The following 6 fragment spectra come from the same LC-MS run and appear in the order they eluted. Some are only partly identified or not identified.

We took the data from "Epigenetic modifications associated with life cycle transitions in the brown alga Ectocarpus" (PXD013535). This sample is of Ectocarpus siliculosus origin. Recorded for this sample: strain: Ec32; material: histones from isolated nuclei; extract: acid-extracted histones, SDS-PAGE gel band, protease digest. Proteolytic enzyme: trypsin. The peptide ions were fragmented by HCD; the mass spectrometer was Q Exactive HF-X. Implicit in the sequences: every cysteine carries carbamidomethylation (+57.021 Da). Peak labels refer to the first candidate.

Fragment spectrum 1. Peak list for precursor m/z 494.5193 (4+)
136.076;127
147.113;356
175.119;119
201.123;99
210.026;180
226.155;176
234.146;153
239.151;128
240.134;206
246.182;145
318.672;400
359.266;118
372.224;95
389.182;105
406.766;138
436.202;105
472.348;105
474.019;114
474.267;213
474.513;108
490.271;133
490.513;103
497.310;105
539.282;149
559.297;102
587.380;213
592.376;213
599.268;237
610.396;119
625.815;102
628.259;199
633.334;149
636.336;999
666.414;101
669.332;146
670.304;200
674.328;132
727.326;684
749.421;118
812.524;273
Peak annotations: y1 +K 147.113, y2 +V 246.182, y3 +L 359.266, y4 +I 472.348, y5 +D 587.380, y7 +PK 812.524, y7++ 406.766, y11++ 592.376, b2-H2O 239.151, b2-NH3 240.134, b6-NH3 628.259, int GSKV 372.224
Candidates:
#1 QKGDTDM[Oxidation]GSKVPKDILVK (0.90)
Modified residues: oxidation on M7 | Intensity explained: 29% | Bonds covered: 7 of 17
Probably mixed in: GGFGAYSDSK (2+, m/z 494.72): y2 234.146, y4 436.202, y5 599.268, y6 670.304, y7 727.326

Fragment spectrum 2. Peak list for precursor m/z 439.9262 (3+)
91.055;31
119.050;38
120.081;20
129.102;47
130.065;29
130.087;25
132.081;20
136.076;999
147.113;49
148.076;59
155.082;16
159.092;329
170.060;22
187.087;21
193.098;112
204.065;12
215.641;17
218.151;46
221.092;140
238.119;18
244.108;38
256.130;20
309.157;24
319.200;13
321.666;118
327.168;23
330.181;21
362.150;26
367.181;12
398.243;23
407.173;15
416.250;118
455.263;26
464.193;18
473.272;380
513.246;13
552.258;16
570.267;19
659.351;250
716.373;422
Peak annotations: y1 +K 147.113, b3 +LRQ 398.243, y1-H2O 129.102, y1-NH3 130.087, imm. F 120.081
Candidates:
#1 LRQINNSVFVK (0.60)
Probably mixed in: YGWGPTAK (2+, m/z 440.22): y2 218.151, b2 221.092, y3 319.200, b3 407.173, y4 416.250, b4 464.193, y5 473.272, y6 659.351, y7 716.373

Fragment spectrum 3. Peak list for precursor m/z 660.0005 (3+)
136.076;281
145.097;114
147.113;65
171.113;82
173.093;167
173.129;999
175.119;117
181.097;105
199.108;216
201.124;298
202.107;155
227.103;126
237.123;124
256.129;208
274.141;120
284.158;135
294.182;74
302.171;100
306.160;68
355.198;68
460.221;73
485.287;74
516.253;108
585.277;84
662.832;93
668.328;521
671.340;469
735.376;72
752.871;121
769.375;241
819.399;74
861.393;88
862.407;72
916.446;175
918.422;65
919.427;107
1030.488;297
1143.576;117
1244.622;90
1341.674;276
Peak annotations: y1 +R 175.119, y2 +M 306.160, y5 +PHQ 668.328, y6 +T 769.375, y7 +F 916.446, y8 +N 1030.488, y9 +L 1143.576, y10 +T 1244.622, y11 +P 1341.674, y11++ 671.340, y12++ +Y 752.871, b2 +SI 201.124, b3 +T 302.171, y11-NH3++ 662.832, b3-H2O 284.158, b4-H2O 355.198, a2 173.129, int TA-CO 145.097, int PT-CO 171.113, int TA 173.093, int PT-H2O 181.097, int PT 199.108, int TAT-H2O 256.129, int TAT 274.141, int NFTP 460.221, imm. Y 136.076
Candidates:
#1 SITATYPTLNFTPHQMR (0.99)
Modified residues: none | Intensity explained: 81% | Bonds covered: 12 of 16

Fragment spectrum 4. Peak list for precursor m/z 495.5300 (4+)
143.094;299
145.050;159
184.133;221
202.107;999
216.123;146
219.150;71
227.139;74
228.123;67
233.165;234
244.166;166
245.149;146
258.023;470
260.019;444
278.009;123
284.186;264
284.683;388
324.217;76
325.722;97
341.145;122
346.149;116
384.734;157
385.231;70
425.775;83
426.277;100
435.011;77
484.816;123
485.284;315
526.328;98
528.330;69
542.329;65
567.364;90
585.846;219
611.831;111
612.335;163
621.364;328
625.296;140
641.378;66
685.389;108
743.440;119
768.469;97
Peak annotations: y8++ 484.816, y9++ +D 542.329, y10++ +S 585.846, y11++ +A 621.364, b5 625.296
Candidates:
#1 KYDAFLASDSLIK[Methyl]QIPR (0.80)
#2 KYDAFLASDSLIKQIPR[Methyl] (0.10)
The site of the modification is ambiguous.

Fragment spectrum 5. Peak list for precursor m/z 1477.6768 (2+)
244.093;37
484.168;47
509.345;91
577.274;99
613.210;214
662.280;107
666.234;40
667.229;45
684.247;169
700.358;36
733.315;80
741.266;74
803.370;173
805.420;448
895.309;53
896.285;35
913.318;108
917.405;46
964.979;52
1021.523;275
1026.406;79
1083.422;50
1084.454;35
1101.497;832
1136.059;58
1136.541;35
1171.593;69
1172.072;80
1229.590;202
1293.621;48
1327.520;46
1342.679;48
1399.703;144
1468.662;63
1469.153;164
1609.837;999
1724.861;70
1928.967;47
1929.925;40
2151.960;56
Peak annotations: y4 577.274, y6 +PE 803.370, y7 +N 917.405, y9 +PS 1101.497, y10 +K 1229.590, y11 +L 1342.679, y12 +G 1399.703, y14 +PL 1609.837, y14++ 805.420, y15 +D 1724.861, y17 +GF 1928.967, y17++ 964.979, y18++ +L 1021.523, y21++ +GGD 1136.059, b4 484.168, b5 +E 613.210, b6 +A 684.247, b7 +G 741.266, b9 +GD 913.318, b10 +L 1026.406, b11 +G 1083.422, b6-H2O 666.234, b9-H2O 895.309, b9-NH3 896.285, b13-H2O 1327.520, prec-H2O++ 1468.662, prec-NH3++ 1469.153, int EN 244.093, int PLGLK 509.345
Candidates:
#1 [Gln->pyro-Glu]-QEENEAGGDLGFDPLGLKPSNPESWER (0.99)
Modified residues: cyclisation to pyroglutamate on the N-terminus | Intensity explained: 88% | Bonds covered: 16 of 26

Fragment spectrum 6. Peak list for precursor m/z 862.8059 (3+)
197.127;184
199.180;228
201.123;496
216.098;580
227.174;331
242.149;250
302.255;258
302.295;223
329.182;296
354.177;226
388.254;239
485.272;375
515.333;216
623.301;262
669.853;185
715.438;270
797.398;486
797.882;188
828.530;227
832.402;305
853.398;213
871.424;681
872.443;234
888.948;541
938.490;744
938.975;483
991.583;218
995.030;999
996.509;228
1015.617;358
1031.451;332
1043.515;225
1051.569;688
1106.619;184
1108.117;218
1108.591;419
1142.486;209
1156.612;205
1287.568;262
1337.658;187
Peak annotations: y3 +LQK 388.254, y13++ 832.402, y14++ +L 888.948, y15++ +V 938.490, y16++ +L 995.030, y17++ +I 1051.569, y18++ +L 1108.117, b5 485.272, b20++ 1156.612, b4-H2O 354.177, int SQL 329.182
Candidates:
#1 GVSQLILVLDEQYRPMLQDLQK (0.90)
Modified residues: none | Intensity explained: 36% | Bonds covered: 8 of 21